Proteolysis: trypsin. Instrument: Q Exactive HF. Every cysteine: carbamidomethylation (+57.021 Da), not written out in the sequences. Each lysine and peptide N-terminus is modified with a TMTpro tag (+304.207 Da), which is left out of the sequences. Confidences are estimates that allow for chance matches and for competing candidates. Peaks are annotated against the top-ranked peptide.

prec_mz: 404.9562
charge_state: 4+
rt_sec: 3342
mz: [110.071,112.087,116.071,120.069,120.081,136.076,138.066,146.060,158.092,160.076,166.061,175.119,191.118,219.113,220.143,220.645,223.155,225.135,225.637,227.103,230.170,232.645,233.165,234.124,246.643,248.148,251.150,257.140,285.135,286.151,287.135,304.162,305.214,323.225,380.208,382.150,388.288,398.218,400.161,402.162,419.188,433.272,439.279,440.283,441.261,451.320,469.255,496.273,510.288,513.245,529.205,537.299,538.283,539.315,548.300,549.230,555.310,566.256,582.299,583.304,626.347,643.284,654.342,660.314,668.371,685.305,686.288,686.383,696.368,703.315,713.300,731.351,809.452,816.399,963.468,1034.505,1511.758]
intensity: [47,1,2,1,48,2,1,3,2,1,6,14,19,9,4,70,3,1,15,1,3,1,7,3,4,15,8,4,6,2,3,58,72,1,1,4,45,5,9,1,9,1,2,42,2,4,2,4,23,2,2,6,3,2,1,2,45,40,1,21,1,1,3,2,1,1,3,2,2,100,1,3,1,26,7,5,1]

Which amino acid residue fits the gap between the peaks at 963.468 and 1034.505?
Gap of 71.037 observed, consistent with residue mass 71.037 for alanine (A).

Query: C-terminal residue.
R (arginine).

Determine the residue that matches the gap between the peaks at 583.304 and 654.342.
The observed gap, 71.038, agrees with the residue mass of alanine (A), 71.037.

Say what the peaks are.
175.12 (y1 +R) | 304.16 (y2 +E) | 419.19 (y3 +D) | 566.26 (y4 +F) | 703.32 (y5 +H) | 816.40 (y6 +I) | 963.47 (y7 +F) | 1034.51 (y8 +A) | 583.30 (b2 +DY) | 654.34 (b3 +A) | 158.09 (y1-17) | 286.15 (y2-18) | 287.14 (y2-17) | 402.16 (y3-17) | 549.23 (y4-17) | 685.31 (y5-18) | 686.29 (y5-17) | 555.31 (a2) | 626.35 (a3) | 191.12 (internal AF-28) | 219.11 (internal AF) | 223.16 (internal IH-28) | 251.15 (internal IH) | 257.14 (internal HF-28) | 285.14 (internal HF) | 398.22 (internal FIH) | 400.16 (internal HFD) | 469.26 (internal AFIH) | 513.25 (internal IHFD) | 529.21 (internal HFDE) | 110.07 (imm(H)) | 112.09 (imm(R-17)) | 120.08 (imm(F)) | 136.08 (imm(Y)) | 305.21 (cleaved tag)

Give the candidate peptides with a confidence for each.
DYAFIHFDER, probability 0.99

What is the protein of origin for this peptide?
Heterogeneous nuclear ribonucleoprotein Q (Syncrip, Q7TP47), residues 282 to 291; it is shared, with other genes numbering 1.